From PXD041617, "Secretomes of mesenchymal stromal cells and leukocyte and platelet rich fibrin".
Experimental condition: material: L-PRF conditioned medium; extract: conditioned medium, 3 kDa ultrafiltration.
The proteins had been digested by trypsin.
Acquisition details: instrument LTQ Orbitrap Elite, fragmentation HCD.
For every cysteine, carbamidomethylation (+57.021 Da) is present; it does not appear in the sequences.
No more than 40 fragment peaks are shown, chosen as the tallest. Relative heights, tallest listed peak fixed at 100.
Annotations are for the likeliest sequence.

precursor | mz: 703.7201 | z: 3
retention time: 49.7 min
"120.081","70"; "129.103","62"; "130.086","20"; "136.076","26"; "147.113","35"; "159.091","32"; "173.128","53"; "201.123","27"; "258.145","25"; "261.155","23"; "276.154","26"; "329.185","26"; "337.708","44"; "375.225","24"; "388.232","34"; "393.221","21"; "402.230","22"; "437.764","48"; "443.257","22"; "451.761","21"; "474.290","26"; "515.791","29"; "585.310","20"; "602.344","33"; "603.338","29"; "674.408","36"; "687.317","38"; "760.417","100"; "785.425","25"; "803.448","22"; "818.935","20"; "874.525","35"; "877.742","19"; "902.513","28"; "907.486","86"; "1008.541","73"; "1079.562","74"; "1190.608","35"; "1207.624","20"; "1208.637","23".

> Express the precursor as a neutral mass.
2108.138 Da [(m/z − 1.00728) × 3].

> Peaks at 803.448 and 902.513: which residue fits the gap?
For a gap of 99.065, the match is valine (V), with residue mass 99.068.

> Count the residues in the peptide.
A total of 19 residues.

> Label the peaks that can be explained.
y7 at 760.42, y8 at 907.49, y10 at 1079.56, y9 at 1008.54, imm(F) at 120.08, y1-H2O at 129.10, int VT-CO at 173.13, y1 at 147.11, y11-NH3 at 1190.61, a8 at 874.53, y5 at 602.34, b9 2+ at 515.79, b5 at 603.34, b8 at 902.51, int VT at 201.12, y4 at 474.29, y2 at 276.15, y2-H2O at 258.15, y3 at 375.23, y11 M+1 at 1208.64, b7 2+ at 402.23, b7 at 803.45, b8-NH3 2+ at 443.26, b7-H2O 2+ at 393.22, b8 2+ at 451.76, y1-NH3 at 130.09, y15-NH3 2+ at 818.94, y11 at 1207.62

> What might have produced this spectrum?
1. GRNKFVTVQATFGTQVVEK (prob. 0.99)

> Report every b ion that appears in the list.
b5, b7, b8 and b9.

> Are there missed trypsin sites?
2 skipped, after R2 and K4.